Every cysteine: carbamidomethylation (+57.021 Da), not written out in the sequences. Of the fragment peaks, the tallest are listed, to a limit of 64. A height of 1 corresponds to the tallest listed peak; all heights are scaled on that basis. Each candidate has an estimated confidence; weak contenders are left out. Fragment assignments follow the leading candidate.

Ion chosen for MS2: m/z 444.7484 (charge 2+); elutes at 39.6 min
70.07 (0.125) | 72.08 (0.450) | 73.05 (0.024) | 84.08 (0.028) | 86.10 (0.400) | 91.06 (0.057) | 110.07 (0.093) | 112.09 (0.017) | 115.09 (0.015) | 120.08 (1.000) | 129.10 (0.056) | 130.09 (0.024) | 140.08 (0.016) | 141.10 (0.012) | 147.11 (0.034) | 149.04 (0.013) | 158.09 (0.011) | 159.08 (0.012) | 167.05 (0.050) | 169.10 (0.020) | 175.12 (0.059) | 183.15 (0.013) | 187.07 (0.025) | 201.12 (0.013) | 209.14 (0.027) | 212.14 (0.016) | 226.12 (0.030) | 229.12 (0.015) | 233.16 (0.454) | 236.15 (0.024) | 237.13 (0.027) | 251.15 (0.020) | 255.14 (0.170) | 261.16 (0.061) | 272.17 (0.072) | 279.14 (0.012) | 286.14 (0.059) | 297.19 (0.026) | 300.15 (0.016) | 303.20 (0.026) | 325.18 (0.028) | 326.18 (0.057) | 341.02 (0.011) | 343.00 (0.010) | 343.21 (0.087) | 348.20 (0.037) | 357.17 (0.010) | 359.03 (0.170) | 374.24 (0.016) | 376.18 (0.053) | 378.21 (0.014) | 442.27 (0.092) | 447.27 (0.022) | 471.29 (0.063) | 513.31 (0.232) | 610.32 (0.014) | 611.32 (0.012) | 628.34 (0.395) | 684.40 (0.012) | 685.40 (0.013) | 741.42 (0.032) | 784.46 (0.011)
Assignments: 175.12 -> y1 | 272.17 -> y2 | 343.21 -> y3 | 442.27 -> y4 | 513.31 -> y5 | 628.34 -> y6 | 741.42 -> y7 | 261.16 -> b2 | 376.18 -> b3 | 158.09 -> y1-17 | 255.14 -> y2-17 | 326.18 -> y3-17 | 610.32 -> y6-18 | 611.32 -> y6-17 | 233.16 -> a2 | 141.10 -> internal-AP-28 | 159.08 -> internal-DA-28 | 169.10 -> internal-AP | 187.07 -> internal-DA | 201.12 -> internal-LD-28 | 229.12 -> internal-LD | 286.14 -> internal-DAV | 300.15 -> internal-LDA | 357.17 -> internal-DAVA | 70.07 -> Imm-P | 72.08 -> Imm-V | 86.10 -> Imm-L/I | 112.09 -> Imm-R-17 | 120.08 -> Imm-F
Sequence: FLDAVAPR (0.99)
PTMs: none
Elemental formula: C41H65N11O11
Precursor mass error: -4.8 ppm
Intensity explained: 79%
Backbone bonds with an ion: 7 of 7
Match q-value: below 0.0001
Protein match: Geranylgeranyl pyrophosphate synthase, chloroplastic (GGPS, A0A0K2G8U0)
Species: Nitrospira moscoviensis
Precursor neutral mass: 887.482 Da
Probable co-eluting peptide: VPIHVVGGVPAGVK, charge 3, m/z 443.60; its peaks: 147.11 -> y1 | 303.20 -> y3 | 374.24 -> y4 | 447.27 -> b4 | 471.29 -> y5 | 684.40 -> y8

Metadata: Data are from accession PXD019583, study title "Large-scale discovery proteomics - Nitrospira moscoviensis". Source organism: Nitrospira moscoviensis. Conditions of this sample: run type: fraction series; strain: M-1; genome: NZ_CP011801.1; material: cells; medium: NOB mineral salts medium with nitrite; setting: membrane bioreactor, steady state; extract: soluble protein fraction, high pH reversed-phase fractionated; fraction: high pH fraction 6. The proteins were cleaved with trypsin. Mass spectrometer used: Q Exactive.